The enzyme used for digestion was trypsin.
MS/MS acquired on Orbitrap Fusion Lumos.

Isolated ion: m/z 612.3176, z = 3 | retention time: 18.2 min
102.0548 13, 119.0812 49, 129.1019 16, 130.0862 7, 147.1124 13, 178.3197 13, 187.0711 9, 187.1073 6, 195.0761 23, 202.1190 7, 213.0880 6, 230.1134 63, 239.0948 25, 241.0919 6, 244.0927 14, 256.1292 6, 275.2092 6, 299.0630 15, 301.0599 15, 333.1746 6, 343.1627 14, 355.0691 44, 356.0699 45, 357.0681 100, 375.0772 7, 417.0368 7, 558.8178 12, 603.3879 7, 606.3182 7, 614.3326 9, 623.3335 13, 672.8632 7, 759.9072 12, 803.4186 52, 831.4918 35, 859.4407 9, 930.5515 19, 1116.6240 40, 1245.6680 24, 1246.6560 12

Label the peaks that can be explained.
147.11 y_1, 275.21 y_2, 603.39 y_5, 831.49 y_7, 930.55 y_8, 1116.62 y_10, 558.82 y_10++, 1245.67 y_11, 623.33 y_11++, 672.86 y_12++, 759.91 y_14++, 803.42 y_15++, 230.11 b_2, 129.10 y_1-H2O, 130.09 y_1-NH3, 614.33 y_11-H2O++, 213.09 b_2-NH3, 202.12 a_2, 606.32 precursor-H2O+++, 187.07 internal EG, 187.11 internal SV, 343.16 internal DLN, 102.05 immonium E

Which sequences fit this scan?
TQSSSVEGEVDLNTLKK 0.99

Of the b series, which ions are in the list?
b2.

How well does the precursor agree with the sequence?
Taking 612.3179 as the calculated m/z, the error equals -0.6 ppm.

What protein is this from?
DNA replication licensing factor mcm5-A (mcm5-a, P55862), residues 546 to 562 (not unique: other genes encoding it, 1).